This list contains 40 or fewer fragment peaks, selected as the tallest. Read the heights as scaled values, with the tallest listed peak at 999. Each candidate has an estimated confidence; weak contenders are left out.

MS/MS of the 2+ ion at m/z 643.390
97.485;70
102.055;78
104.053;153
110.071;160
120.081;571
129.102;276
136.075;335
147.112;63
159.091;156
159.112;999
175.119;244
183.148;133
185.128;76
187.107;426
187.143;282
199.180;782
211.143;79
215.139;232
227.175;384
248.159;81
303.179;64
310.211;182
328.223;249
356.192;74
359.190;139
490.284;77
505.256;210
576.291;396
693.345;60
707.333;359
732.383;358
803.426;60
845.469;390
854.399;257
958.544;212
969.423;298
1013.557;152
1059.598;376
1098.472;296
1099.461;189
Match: LLTLINQIETK [0.99]
Modifications: none; Matched intensity: 37%; Backbone bonds with an ion: 7 of 10; Protein: Protein OCA4 (OCA4, P25366); Neutral mass: 1284.765 Da; Residues whose order the peaks leave open: N6-Q7, I8-E9
Peaks accounted for:
97.485;70 "?"
102.055;78 "imm E"
104.053;153 "?"
110.071;160 "?"
120.081;571 "?"
129.102;276 "y1-H2O"
136.075;335 "?"
147.112;63 "y1"
159.091;156 "?"
159.112;999 "?"
175.119;244 "?"
183.148;133 "?"
185.128;76 "?"
187.107;426 "?"
187.143;282 "?"
199.180;782 "a2"
211.143;79 "?"
215.139;232 "?"
227.175;384 "b2"
248.159;81 "y2"
303.179;64 "?"
310.211;182 "b3-H2O"
328.223;249 "b3"
356.192;74 "int INQ"
359.190;139 "y3-H2O"
490.284;77 "y4"
505.256;210 "?"
576.291;396 "?"
693.345;60 "?"
707.333;359 "?"
732.383;358 "y6"
803.426;60 "?"
845.469;390 "y7"
854.399;257 "?"
958.544;212 "y8"
969.423;298 "?"
1013.557;152 "?"
1059.598;376 "y9"
1098.472;296 "?"
1099.461;189 "?"

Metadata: Organism: Saccharomyces cerevisiae. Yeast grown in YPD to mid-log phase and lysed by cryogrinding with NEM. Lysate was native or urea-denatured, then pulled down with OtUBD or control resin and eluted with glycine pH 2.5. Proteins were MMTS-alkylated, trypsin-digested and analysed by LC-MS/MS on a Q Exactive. Conditions of this sample: material: whole cell lysate, affinity pulldown eluate; medium: YPD; time: mid-exponential phase. The sample was digested using trypsin. What were the spectra measured on? Q Exactive.